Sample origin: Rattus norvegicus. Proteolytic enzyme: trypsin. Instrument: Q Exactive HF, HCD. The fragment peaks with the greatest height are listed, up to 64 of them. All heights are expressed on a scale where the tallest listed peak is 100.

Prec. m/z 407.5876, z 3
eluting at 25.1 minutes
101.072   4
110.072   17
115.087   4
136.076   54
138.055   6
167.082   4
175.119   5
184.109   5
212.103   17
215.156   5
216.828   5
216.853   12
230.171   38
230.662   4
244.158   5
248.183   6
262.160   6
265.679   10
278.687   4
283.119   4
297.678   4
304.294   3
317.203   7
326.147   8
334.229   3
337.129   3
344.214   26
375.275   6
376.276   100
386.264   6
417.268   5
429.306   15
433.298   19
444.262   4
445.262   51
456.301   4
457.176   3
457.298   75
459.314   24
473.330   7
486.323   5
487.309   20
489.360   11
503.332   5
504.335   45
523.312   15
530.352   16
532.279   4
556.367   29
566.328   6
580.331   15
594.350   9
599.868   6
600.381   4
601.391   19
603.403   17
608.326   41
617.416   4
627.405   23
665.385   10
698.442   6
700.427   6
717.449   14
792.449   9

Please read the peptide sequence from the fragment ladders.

Precursor: m/z 407.5876; charge: 3+; neutral mass: 1219.741 Da.

y ladder from the C-terminus, baseline water + proton = 19.018:
y1 376.276: +357.258 = K(+229.16)
y2 523.312: +147.036 = M(+15.99)
y3 594.350: +71.038 = A
y4 665.385: +71.035 = A
Beyond the last y ion, up to the whole peptide (MH+): 555.36 = a gap, not read here

The b ions, taken from the N-terminus, build up from a proton (1.007):
b1 344.214: +343.207 = N with the terminal +229.16
b2 457.298: +113.084 = L/I
b3 556.367: +99.069 = V
b4 627.405: +71.038 = A
b5 698.442: +71.037 = A
MH+ minus water minus the last b ion: 504.30 = tentatively K(+229.16) + M(+15.99), order unknown

Peptide matched to the spectrum: [TMT6plex]-NIVAAM[Oxidation]K[TMT6plex], computed mass 1219.736 Da. The masses do not tell L from I, so that choice is not read from the ladders.

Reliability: high, 99%
Explained peaks: {"230.171": "tag ion", "262.160": "y2^2", "265.679": "y3-CH4SO^2", "297.678": "y3^2", "344.214": "b1", "376.276": "y1", "429.306": "a2", "457.298": "b2", "459.314": "y2-CH4SO", "523.312": "y2", "530.352": "y3-CH4SO", "556.367": "b3", "594.350": "y3", "601.391": "y4-CH4SO", "627.405": "b4", "665.385": "y4", "698.442": "b5"}